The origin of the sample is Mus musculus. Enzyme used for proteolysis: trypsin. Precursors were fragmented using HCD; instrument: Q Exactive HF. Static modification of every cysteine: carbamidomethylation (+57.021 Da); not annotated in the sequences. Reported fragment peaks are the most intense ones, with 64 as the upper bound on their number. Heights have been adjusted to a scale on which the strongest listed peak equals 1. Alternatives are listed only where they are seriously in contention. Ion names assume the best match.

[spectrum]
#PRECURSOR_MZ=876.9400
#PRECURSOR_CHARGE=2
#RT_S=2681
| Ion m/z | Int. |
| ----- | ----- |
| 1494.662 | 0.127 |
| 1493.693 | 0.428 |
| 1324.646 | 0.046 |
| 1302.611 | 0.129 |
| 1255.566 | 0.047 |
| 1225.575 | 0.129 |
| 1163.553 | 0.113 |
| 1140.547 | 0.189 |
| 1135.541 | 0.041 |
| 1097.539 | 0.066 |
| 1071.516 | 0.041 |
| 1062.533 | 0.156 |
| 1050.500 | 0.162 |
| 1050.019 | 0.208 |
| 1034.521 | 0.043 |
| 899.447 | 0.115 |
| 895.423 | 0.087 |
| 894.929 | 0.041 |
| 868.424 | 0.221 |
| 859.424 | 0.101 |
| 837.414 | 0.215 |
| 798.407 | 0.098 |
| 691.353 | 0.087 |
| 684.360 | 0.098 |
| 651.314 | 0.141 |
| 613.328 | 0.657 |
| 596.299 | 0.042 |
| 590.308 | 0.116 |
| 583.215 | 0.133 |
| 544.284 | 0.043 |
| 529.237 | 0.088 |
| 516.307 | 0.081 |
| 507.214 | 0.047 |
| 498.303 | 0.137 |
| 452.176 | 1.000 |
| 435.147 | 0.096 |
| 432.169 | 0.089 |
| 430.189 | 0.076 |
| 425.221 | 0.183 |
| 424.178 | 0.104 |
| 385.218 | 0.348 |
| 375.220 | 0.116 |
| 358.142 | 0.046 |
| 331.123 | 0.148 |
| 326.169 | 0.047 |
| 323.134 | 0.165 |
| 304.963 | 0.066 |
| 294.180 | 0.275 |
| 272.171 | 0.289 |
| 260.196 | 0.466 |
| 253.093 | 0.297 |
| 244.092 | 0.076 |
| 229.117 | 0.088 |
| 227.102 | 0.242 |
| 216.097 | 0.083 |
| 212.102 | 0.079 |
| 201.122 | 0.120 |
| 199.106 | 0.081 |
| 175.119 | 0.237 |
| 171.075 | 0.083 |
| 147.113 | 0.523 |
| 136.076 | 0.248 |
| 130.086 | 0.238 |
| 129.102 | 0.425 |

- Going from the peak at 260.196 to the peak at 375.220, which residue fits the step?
  The separation is 115.024, consistent with aspartate (D) at residue mass 115.027.

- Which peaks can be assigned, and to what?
  129.102 = y1-H2O, 130.086 = y1-NH3, 136.076 = Imm-Y, 147.113 = y1, 201.122 = internal LD-CO, 216.097 = internal NT, 229.117 = internal LD, 244.092 = internal QD, 260.196 = y2, 331.123 = internal SQD, 375.220 = y3, 385.218 = b3, 432.169 = internal TSQD, 498.303 = b4, 590.308 = y5, 596.299 = b5-NH3, 613.328 = b5, 684.360 = b6, 691.353 = y6, 798.407 = b7, 837.414 = y7-NH3, 868.424 = precursor-NH3(2+), 899.447 = b8, 1034.521 = a9, 1062.533 = b9, 1140.547 = y10, 1163.553 = b10, 1255.566 = y11, 1493.693 = b13

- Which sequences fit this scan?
  RLDIN[Deamidated]ANTYTSQDLK
Certainty: 0.99